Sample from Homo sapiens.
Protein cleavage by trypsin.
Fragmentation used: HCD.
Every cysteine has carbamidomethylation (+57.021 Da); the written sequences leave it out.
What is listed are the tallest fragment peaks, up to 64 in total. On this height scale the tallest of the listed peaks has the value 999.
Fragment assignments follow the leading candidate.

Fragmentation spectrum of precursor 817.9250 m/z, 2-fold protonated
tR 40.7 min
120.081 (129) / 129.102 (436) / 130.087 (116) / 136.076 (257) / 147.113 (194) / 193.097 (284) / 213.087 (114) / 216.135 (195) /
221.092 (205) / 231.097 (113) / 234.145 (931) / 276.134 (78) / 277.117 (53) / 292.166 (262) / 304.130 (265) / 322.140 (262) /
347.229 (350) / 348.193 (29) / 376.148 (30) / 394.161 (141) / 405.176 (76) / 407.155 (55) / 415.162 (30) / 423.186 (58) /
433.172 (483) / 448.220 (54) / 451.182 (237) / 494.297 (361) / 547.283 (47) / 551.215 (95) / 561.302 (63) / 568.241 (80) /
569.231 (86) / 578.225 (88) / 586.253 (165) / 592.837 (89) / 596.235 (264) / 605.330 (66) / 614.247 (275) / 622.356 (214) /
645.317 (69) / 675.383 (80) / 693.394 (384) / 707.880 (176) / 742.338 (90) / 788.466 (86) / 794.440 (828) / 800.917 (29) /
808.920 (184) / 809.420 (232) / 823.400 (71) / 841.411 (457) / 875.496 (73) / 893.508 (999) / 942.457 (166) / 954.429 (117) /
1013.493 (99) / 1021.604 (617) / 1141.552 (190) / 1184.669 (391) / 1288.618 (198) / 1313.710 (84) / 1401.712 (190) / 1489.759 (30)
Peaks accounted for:
y1 +K 147.113
y2 +S 234.145
y3 +I 347.229
y4 +F 494.297
y5 +Q 622.356
y6 +A 693.394
y7 +T 794.440
y8 +V 893.508
y9 +K 1021.604
y10 +Y 1184.669
y10 2+ 592.837
y11 +E 1313.710
y12 2+ +T 707.880
b2 +GY 221.092
b3 +T 322.140
b4 +E 451.182
b5 +Y 614.247
b6 +K 742.338
b7 +V 841.411
b8 +T 942.457
b9 +A 1013.493
b10 +Q 1141.552
b11 +F 1288.618
b12 +I 1401.712
y1-H2O 129.102
y1-NH3 130.087
y2-H2O 216.135
y5-NH3 605.330
y6-H2O 675.383
y8-H2O 875.496
b3-H2O 304.130
b4-H2O 433.172
b5-H2O 596.235
b7-H2O 823.400
a2 193.097
a4 423.186
a5 586.253
p-H2O 2+ 808.920
int. TE-H2O 213.087
int. TE 231.097
int. QF 276.134
int. YK 292.166
int. FIS 348.193
int. YTE-H2O 376.148
int. YTE 394.161
int. TAQF 448.220
F immonium 120.081
Y immonium 136.076
p-H2O 2+ iso1 809.420
Leading candidate: GYTEYKVTAQFISK (0.99)
Chemical formula: C76H115N17O23
Monoisotopic mass: 1633.8352 Da
Matched intensity: 92%
Protein match: Sorting nexin-15 (SNX15, Q9NRS6)
Taxon: Homo sapiens